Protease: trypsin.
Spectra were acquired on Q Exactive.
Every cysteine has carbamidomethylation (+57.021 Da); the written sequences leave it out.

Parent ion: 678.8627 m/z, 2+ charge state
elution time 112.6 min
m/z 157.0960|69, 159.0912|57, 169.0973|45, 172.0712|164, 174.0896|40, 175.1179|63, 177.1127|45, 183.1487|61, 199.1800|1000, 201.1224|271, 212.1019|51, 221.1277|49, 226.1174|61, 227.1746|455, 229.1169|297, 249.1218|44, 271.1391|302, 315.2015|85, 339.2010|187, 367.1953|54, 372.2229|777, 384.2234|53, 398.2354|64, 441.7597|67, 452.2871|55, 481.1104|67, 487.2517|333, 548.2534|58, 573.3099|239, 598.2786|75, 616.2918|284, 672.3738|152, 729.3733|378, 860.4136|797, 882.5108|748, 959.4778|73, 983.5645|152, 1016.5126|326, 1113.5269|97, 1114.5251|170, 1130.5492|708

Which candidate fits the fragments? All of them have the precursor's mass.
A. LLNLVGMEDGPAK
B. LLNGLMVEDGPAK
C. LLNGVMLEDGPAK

(C)
Matching b and y ions: 7 for A, 9 for B and 11 for C.

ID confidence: 0.99
What each peak is: 199.18 = a_2; 860.41 = y_8; 372.22 = y_4; 1130.55 = y_11; 227.17 = b_2; 729.37 = y_7; 487.25 = y_5; 1016.51 = y_10; 271.14 = internal NGV; 616.29 = y_6; 201.12 = y_2-17; 172.07 = internal NG; 1113.53 = y_11-17; 315.20 = y_3; 598.28 = y_6-18; 959.48 = y_9; 157.10 = internal GV; 398.24 = b_4; 226.12 = internal GPA; 384.22 = internal LNGV; 169.10 = internal PA